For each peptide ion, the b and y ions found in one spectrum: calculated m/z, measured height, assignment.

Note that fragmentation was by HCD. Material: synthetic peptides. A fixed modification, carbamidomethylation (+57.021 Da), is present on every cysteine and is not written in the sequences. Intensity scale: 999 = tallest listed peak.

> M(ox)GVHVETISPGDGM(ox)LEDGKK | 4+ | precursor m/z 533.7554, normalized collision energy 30
147.113 144 y1
205.064 19 b2
224.132 23 y4++
275.208 18 y2
304.133 67 b3
332.229 100 y3
335.155 61 b6++
385.679 94 b7++
388.185 252 y11+++
417.196 84 y12+++
418.713 36 y7++
441.191 65 b4
447.223 66 y8++
447.256 64 y4
485.737 70 b9++
504.737 34 y9++
533.248 117 y10++
540.260 75 b5
576.299 142 y5
581.774 999 y11++
610.296 60 y17+++
625.290 505 y12++
648.798 31 b13++
662.326 63 y19+++
669.302 80 b6
681.832 44 y13++
689.383 115 y6
732.356 45 y14++
770.350 314 b7
836.418 34 y7
883.434 81 b8
893.440 38 y8
970.466 40 b9
1162.541 30 y11

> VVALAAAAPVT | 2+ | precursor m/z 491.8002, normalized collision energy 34
120.066 908 y1
199.144 733 b2
219.134 130 y2
270.181 562 b3
316.187 999 y3
383.265 101 b4
387.224 162 y4
454.302 216 b5
525.340 455 b6
596.377 837 b7
667.414 373 b8

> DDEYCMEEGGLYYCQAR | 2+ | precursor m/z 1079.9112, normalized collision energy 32
175.119 113 y1
231.061 330 b2
246.156 59 y2
360.104 386 b3
374.215 60 y3
523.167 90 b4
534.245 260 y4
697.309 377 y5
860.372 503 y6
973.456 224 y7
1030.477 260 y8
1087.499 999 y9
1216.542 657 y10
1345.584 523 y11
1476.625 396 y12
1636.655 301 y13

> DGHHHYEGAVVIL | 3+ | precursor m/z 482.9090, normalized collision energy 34
132.102 393 y1
245.186 98 y2
310.115 20 b3
374.152 21 b6++
438.673 58 b7++
447.173 31 b4
467.184 309 b8++
502.702 999 b9++
552.236 238 b10++
584.232 53 b5
601.771 22 b11++
747.296 29 b6
876.338 19 b7
933.360 28 b8
1004.397 186 b9
1103.465 122 b10
1202.534 18 b11

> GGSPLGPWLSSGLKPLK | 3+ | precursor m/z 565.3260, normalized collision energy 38
147.113 625 y1
202.082 169 b3
260.197 135 y2
299.135 116 b4
357.250 847 y3
371.745 60 y7++
412.219 73 b5
415.261 70 y8++
469.241 58 b6
485.345 198 y4
564.842 58 y10++
566.293 40 b7
598.429 48 y5
613.369 308 y11++
641.880 410 y12++
655.450 251 y6
698.422 52 y13++
742.482 365 y7
746.948 48 y14++
752.373 57 b8
829.514 999 y8
942.598 405 y9
1128.678 137 y10
1225.730 69 y11
1282.752 54 y12

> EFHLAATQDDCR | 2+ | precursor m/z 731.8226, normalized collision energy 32
175.119 41 y1
335.150 453 y2
414.177 676 b3
450.177 97 y3
527.261 143 b4
565.203 13 y4
593.767 214 y10++
598.298 79 b5
667.301 9 y11++
669.336 46 b6
693.262 58 y5
794.310 190 y6
865.347 408 y7
936.384 999 y8
1049.468 510 y9
1128.496 16 b10
1186.527 50 y10

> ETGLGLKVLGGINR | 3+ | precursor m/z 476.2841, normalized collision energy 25
175.119 20 y1
201.627 18 y3++
230.137 22 y4++
231.098 48 b2
258.648 51 y5++
288.119 19 b3
289.162 78 y2
315.190 70 y6++
399.740 6 b8++
401.203 3 b4
402.246 46 y3
428.772 144 y8++
459.267 140 y4
485.314 60 y9++
513.825 668 y10++
516.289 999 y5
570.367 73 y11++
571.309 7 b6
598.877 519 y12++
629.373 300 y6
649.401 80 y13++
699.404 11 b7
728.441 109 y7
798.472 39 b8
856.536 19 y8

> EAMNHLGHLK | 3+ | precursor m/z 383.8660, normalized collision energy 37
147.113 999 y1
199.132 39 y3++
201.087 35 b2
227.642 29 y4++
260.197 579 y2
284.184 20 y5++
352.714 366 y6++
397.256 243 y3
409.735 105 y7++
454.277 635 y4
475.255 34 y8++
567.361 529 y5
704.420 186 y6
818.463 85 y7

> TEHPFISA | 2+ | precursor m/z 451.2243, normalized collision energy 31
177.087 999 y2
231.098 27 b2
306.642 41 b5++
368.156 952 b3
465.209 72 b4
612.278 719 b5
725.362 259 b6
812.394 32 b7